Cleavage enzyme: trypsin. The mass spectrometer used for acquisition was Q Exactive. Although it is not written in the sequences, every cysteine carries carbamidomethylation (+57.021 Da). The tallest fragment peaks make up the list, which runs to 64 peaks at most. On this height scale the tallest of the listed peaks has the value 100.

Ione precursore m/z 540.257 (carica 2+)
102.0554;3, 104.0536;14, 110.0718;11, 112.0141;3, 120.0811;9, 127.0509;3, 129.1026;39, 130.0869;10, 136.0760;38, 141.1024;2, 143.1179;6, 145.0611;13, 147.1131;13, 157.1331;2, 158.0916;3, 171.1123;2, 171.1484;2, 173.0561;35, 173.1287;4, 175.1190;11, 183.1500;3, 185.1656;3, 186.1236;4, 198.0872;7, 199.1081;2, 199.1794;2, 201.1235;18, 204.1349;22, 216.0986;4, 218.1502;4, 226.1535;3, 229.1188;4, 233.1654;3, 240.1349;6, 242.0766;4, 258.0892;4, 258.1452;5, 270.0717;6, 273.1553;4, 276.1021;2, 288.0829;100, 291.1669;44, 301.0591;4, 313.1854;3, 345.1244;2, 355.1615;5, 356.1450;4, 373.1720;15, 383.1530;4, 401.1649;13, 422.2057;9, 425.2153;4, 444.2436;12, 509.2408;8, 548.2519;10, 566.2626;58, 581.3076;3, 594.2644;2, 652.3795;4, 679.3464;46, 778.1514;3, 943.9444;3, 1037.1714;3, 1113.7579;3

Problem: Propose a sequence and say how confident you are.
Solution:
#1 N[Deamidated]GDIIGSMSGK (confidence 99%)

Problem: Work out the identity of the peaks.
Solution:
104.0536 immonium M
129.1026 y1-H2O
130.0869 y1-NH3
143.1179 int. IG-CO
145.0611 a2
147.1131 y1
171.1123 int. IG
173.0561 b2
186.1236 y2-H2O
201.1235 int. DI-CO
204.1349 y2
229.1188 int. DI
240.1349 int. IGS-H2O
258.0892 int. GSM-H2O
258.1452 int. IGS
270.0717 b3-H2O
273.1553 y3-H2O
276.1021 int. GSM
288.0829 b3
291.1669 y3
373.1720 a4
383.1530 b4-H2O
401.1649 b4
422.2057 y4
509.2408 y5
548.2519 y6-H2O
566.2626 y6
679.3464 y7

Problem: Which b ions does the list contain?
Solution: b2, b3 and b4.